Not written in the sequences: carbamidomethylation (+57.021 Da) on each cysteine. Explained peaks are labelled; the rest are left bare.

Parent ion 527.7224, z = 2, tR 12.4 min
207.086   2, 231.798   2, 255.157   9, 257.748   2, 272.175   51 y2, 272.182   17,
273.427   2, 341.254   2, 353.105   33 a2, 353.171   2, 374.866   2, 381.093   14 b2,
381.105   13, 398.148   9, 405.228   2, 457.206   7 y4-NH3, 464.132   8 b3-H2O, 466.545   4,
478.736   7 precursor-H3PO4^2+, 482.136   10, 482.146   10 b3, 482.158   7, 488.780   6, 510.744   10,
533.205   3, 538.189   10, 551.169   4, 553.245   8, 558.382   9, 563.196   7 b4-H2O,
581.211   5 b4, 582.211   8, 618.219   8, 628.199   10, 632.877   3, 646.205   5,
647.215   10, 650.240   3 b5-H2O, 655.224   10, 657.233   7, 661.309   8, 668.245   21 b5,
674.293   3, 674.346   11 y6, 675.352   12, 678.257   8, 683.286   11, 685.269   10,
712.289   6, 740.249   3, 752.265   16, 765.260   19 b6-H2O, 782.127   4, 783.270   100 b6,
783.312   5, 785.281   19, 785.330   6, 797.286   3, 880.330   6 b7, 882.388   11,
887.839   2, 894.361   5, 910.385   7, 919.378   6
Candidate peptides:
#1 HY[+79.9663]TVSDPR - 99%
Share of listed intensity explained: 47%
Cleavages seen: 6 of 7
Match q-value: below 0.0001
Organism: Homo sapiens
Measured neutral mass: 1053.430 Da

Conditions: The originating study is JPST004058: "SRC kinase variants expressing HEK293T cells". The sample derives from Homo sapiens. Experimental condition: strain: HEK293T; material: cell lysate; extract: TiO2 phosphopeptide enrichment. Proteins were subjected to digestion with trypsin.